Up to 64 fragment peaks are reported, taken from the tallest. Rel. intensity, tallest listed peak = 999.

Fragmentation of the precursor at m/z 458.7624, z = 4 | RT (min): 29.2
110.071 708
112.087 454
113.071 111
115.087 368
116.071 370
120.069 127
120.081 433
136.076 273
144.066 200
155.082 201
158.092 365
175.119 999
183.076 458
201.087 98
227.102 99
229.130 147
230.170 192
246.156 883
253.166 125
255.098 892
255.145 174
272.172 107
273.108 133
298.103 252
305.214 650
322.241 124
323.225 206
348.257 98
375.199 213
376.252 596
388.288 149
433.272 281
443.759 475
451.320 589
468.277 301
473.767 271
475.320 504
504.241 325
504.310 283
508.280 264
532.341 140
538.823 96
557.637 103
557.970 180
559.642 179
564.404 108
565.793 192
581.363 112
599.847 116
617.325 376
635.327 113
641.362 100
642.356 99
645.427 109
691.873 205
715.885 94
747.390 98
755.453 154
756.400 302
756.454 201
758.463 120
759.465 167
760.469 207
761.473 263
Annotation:
  175.119 y1
  246.156 y2
  375.199 y3
  504.241 y4
  617.325 y5
  443.759 y7(2+)
  508.280 y8(2+)
  565.793 y9(2+)
  433.272 b1
  473.767 b5(2+)
  158.092 y1-NH3
  229.130 y2-NH3
  756.400 y6-NH3
  635.327 y10-NH3(2+)
  691.873 y11-NH3(2+)
  599.847 b7-NH3(2+)
  112.087 Imm-R-NH3
  305.214 tag ion
Proposed peptide: [TMTpro]-QLRDELRLEEAR (prob. 99%)
Modifications: a TMTpro tag on the N-terminus
Calculated mass: 1831.0236 Da
Error: -1.7 ppm
Explained intensity: 38%
Protein's organism: Homo sapiens

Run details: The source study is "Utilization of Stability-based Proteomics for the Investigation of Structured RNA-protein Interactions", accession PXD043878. Sample organism: Homo sapiens. The peptides come from proteins digested with trypsin. The spectra come from Orbitrap Exploris 480, and fragmentation was by HCD.